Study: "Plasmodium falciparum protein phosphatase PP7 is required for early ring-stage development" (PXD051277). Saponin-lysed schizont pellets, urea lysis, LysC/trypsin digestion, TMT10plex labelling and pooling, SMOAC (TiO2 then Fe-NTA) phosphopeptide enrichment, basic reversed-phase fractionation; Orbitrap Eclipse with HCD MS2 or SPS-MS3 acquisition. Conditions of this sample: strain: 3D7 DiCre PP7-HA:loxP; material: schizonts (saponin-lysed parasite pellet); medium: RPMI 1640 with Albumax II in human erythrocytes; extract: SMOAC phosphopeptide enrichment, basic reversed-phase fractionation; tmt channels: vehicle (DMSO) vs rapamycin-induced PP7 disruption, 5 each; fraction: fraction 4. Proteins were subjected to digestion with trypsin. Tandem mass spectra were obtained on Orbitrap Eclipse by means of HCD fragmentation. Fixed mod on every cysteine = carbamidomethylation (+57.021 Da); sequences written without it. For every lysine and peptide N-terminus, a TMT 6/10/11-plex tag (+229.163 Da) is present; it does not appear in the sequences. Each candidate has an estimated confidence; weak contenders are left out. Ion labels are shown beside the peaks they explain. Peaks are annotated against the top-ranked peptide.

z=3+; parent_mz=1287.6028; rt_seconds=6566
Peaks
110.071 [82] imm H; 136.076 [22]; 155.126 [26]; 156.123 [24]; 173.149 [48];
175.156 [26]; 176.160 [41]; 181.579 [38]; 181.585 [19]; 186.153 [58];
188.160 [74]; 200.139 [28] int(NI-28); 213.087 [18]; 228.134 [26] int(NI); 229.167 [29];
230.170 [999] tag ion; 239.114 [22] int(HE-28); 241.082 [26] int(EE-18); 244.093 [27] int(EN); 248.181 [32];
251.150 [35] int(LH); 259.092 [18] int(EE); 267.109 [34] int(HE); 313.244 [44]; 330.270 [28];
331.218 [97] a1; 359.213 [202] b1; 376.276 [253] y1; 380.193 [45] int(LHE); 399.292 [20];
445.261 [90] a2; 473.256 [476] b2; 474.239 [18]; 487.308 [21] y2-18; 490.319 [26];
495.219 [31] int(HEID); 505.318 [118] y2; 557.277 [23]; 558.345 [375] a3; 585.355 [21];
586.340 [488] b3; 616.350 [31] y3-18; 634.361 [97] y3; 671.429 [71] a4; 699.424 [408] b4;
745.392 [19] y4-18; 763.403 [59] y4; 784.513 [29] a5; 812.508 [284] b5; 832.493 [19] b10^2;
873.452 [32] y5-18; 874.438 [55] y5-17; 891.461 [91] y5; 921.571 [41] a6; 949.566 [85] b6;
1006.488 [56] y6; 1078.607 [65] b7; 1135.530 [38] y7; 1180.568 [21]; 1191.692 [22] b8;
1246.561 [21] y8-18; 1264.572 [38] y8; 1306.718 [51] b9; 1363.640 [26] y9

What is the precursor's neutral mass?
3859.787 Da. Working: subtract the proton mass 1.00728 from the m/z, then multiply by 3.

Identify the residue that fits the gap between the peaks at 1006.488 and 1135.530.
Taking the difference yields 129.042, in agreement with glutamate (E), residue mass 129.043.

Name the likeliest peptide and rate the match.
1. ENIILHEIDKS[Phospho]S[Phospho]ENQEVEEDQEEEK, 99%

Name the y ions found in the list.
y1, y2, y3, y4, y5, y6, y7, y8 and y9.

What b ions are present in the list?
b1, b2, b3, b4, b5, b6, b7, b8, b9 and b10.

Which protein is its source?
WD repeat-containing protein, putative (PF3D7_1231900, Q8I5A2), residues 404 to 428.